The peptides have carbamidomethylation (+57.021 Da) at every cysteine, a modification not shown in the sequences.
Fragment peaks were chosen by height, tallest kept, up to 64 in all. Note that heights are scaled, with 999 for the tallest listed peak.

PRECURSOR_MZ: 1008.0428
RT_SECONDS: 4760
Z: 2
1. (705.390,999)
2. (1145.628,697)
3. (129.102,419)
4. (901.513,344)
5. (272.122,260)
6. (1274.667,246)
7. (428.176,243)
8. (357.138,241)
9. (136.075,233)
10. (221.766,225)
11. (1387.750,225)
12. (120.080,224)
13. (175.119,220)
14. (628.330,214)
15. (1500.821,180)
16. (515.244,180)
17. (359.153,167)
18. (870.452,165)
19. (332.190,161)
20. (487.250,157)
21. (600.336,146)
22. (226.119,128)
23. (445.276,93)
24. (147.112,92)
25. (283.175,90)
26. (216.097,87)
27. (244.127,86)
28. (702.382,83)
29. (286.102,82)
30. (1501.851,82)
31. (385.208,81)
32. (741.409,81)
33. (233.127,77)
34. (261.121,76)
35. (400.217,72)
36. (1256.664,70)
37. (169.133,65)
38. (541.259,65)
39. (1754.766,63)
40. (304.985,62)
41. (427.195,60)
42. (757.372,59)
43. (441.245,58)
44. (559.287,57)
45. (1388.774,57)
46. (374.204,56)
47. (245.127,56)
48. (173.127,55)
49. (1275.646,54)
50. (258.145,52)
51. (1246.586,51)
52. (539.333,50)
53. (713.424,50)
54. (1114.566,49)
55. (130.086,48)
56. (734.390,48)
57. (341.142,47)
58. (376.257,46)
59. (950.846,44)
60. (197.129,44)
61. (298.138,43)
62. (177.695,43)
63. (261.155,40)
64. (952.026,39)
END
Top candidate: DKDGVLIEPFPVPYLGQK, 0.99
Mods: none
Precursor mass error: -3.2 ppm
Intensity explained: 74%
Source protein: Predicted gene, 61616 (Gm61616, A0ABA7IXC9)
Residues: 93-110
Species: Mus musculus
Neutral mass: 2014.071 Da
Interpreted peaks: 120.080 = immonium F | 129.102 = y1-H2O | 130.086 = y1-NH3 | 136.075 = immonium Y | 147.112 = y1 | 169.133 = internal PV-CO | 197.129 = internal PV | 226.119 = b2-H2O | 233.127 = internal PY-CO | 244.127 = b2 | 245.127 = internal PF | 258.145 = y2-NH3 | 261.121 = internal PY | 272.122 = internal DGV | 332.190 = y3 | 341.142 = b3-H2O | 359.153 = b3 | 374.204 = internal PYL | 385.208 = internal DGVL | 400.217 = internal KDGV | 441.245 = internal PFPV | 445.276 = y4 | 487.250 = a5 | 515.244 = b5 | 559.287 = internal PYLGQ | 600.336 = a6 | 628.330 = b6 | 705.390 = y6 | 741.409 = b7 | 870.452 = b8 | 901.513 = y8 | 1114.566 = b10 | 1145.628 = y10 | 1256.664 = y11-H2O | 1274.667 = y11 | 1387.750 = y12 | 1500.821 = y13

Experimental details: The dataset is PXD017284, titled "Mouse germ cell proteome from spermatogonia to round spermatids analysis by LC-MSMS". This one is from Mus musculus. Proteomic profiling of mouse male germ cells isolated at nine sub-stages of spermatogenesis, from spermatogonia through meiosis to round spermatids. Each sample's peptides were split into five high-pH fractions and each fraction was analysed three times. The sample: material: male germ cells; fraction: fraction 3. Proteins were cut into peptides with trypsin. Recorded with HCD fragmentation (instrument: Q Exactive HF).